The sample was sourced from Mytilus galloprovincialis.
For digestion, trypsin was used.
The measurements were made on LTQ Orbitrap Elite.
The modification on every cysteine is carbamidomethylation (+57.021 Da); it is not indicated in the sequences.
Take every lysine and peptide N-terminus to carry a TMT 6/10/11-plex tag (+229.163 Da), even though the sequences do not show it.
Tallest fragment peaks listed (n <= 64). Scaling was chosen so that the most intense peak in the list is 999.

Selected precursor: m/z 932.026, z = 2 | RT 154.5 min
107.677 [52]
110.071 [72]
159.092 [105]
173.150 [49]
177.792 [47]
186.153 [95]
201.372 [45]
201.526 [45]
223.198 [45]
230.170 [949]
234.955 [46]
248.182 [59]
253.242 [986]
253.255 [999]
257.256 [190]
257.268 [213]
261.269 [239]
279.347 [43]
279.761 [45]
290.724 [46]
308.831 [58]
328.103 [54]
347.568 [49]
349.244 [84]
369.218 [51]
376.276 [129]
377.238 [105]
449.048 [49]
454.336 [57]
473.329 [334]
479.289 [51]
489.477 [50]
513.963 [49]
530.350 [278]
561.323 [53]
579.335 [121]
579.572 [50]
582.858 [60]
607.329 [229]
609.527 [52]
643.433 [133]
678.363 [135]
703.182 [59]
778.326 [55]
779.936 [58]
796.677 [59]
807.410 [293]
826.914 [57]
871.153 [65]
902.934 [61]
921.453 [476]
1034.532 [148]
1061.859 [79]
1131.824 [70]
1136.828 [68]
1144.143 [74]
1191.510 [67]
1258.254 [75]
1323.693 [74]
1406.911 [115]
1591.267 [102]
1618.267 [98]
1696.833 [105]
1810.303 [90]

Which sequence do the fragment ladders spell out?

At charge 2+, a precursor m/z of 932.026 gives a neutral mass of 1862.037 Da.

Beginning at water plus a proton (19.018), read the y ions from the C-terminus:
y1 376.276: +357.258 = K(+229.16)
y2 473.329: +97.053 = P
y3 530.350: +57.021 = G
y4 643.433: +113.083 = L/I
From the final y ion to the whole peptide (MH+): 1219.61 = a gap (residues unknown)

b series, N-terminal end first, starting from the mass of a proton (1.007):
b1 377.238: +376.231 = F with the terminal +229.16
b3 607.329: +230.091 = perhaps E + T, or M + V (order unknown)
b4 678.363: +71.034 = A
b5 807.410: +129.047 = E
b6 921.453: +114.043 = N
b7 1034.532: +113.079 = L/I

Across the two ladders, b 1034.532 to the complement of y 643.433: 186.09 = W

Reading, N- to C-terminus: F{230.091}AENLWLGPK (unresolved stretches are given as masses). L = Leu or Ile.

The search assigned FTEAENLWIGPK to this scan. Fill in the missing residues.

Gap 230.091 -> TE (230.090)
Calculated mass 1862.034 Da; observed 1862.037 Da.

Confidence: firm
Identified fragments:
mz,ion
376.276,y1+
473.329,y2+
530.350,y3+
643.433,y4+
377.238,b1+
607.329,b3+
678.363,b4+
807.410,b5+
921.453,b6+
1034.532,b7+
349.244,a1+
579.335,a3+
159.092,immonium W
230.170,whole tag